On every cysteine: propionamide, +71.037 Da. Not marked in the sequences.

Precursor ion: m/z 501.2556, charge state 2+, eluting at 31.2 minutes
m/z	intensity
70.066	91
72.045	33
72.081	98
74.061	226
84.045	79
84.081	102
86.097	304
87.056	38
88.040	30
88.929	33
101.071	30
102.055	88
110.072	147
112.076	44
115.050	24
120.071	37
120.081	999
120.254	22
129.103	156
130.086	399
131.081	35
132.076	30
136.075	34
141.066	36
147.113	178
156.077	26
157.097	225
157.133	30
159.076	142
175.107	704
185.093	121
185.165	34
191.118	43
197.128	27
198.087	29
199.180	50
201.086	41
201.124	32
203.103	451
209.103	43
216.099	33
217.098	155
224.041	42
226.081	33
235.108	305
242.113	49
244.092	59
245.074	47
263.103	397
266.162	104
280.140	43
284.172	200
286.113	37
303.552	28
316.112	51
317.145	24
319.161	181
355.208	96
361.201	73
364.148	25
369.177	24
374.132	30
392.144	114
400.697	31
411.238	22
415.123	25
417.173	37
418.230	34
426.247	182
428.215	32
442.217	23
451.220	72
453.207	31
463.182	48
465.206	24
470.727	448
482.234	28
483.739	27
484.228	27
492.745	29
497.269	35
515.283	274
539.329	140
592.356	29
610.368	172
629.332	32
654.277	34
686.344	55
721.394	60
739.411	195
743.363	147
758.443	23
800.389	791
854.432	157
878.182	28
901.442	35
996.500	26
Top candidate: FDEALAAHK
Posterior probability: 0.99
Modified residues: none | Elemental formula: C45H68N12O14 | Precursor mass error: -1.1 ppm | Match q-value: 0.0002 | Cleavage: one end was not made by the enzyme
Assigned peaks:
84.045,Imm-E-H2O
84.081,Imm-K-NH3
86.097,Imm-L/I
88.040,Imm-D
102.055,Imm-E
110.072,Imm-H
120.081,Imm-F
129.103,y1-H2O
130.086,y1-NH3
147.113,y1
235.108,a2
263.103,b2
266.162,y2-H2O
280.140,internal AAH
284.172,y2
316.112,internal DEA
355.208,y3
361.201,y7-H2O^2
364.148,a3
374.132,b3-H2O
392.144,b3
426.247,y4
463.182,b4
492.745,parent-NH3^2
539.329,y5
610.368,y6
721.394,y7-H2O
739.411,y7
854.432,y8

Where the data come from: Taxon: Bos taurus. Enzyme: trypsin. The instrument in this experiment was Q Exactive HF.